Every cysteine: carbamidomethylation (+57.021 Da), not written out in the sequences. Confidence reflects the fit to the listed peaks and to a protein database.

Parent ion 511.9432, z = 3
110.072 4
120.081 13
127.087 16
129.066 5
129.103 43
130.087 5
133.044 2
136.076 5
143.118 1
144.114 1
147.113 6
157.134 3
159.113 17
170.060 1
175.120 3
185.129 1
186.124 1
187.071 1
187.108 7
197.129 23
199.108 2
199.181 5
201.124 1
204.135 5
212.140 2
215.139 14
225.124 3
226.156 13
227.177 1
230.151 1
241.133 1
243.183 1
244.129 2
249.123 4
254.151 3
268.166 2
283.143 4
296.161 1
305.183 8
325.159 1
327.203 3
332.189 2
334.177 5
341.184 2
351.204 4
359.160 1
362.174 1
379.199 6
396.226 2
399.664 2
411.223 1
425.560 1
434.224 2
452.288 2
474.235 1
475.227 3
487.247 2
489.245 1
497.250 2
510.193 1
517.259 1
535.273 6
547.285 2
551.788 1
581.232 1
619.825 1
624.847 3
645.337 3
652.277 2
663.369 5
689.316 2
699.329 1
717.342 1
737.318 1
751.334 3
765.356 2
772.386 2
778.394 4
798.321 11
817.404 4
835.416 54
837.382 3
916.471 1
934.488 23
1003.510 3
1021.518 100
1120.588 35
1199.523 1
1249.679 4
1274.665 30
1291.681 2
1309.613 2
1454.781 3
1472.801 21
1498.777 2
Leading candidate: EIK(+43.01)VSVGDKTETGK (fairly high)
PTMs: carbamylation on K3; Formula: C64H112N18O25; Monoisotopic mass: 1532.8046 Da; Precursor mass error: +2.1 ppm; Matched intensity: 60%; Residues whose order the peaks leave open: E1-I2
Annotation: y1-H2O+ 129.103, y1-NH3+ 130.087, y1+ 147.113, y2-H2O+ 186.124, y2-NH3+ 187.108, b3-NH3++ 199.108, y2+ 204.135, int(KT-H2O) 212.140, a2+ 215.139, b2-H2O+ 225.124, int(KT) 230.151, int(DK) 244.129, y3+ 305.183, y6++ 332.189, b3-H2O+ 396.226, y4+ 434.224, y5-H2O+ 517.259, y5+ 535.273, y11-H2O++ 551.788, y6+ 663.369, y7+ 778.394, y8-H2O+ 817.404, y8+ 835.416, y9-H2O+ 916.471, y9+ 934.488, y10-H2O+ 1003.510, y10+ 1021.518, y11+ 1120.588, y12-NH3+ 1274.665, y12+ 1291.681

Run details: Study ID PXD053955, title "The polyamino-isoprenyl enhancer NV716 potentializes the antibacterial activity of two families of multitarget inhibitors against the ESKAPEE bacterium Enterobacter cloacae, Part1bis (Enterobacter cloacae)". Origin (species): Enterobacter cloacae. The sample: strain: ATCC 23355; material: cell lysate; extract: streptavidin enrichment of click-labelled proteins. The digestion used trypsin. The data come from Q Exactive Plus. Where isotope peaks gave a fragment's charge, it was converted to its singly charged m/z.